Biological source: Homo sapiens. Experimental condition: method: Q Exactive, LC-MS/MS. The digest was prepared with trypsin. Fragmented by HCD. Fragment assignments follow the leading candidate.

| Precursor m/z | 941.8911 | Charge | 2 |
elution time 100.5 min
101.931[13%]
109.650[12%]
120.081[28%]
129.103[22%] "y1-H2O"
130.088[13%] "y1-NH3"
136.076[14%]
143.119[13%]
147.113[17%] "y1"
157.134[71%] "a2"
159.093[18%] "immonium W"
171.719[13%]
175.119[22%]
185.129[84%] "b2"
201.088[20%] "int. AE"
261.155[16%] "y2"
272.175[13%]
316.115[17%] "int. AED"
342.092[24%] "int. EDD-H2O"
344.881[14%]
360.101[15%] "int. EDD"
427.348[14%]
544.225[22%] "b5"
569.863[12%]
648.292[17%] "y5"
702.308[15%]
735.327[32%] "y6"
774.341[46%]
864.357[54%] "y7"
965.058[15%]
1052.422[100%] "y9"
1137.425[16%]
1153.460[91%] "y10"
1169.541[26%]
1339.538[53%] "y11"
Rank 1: LAEDDWTGMESEEENK (prob. 99%)
Modifications: none
Elemental formula: C77H115N19O34S
Error: +5.4 ppm
Backbone bonds with an ion: 9 of 15
Protein match: Snurportin-1 (SNUPN, O95149)
Taxon: Homo sapiens
Neutral mass: 1881.768 Da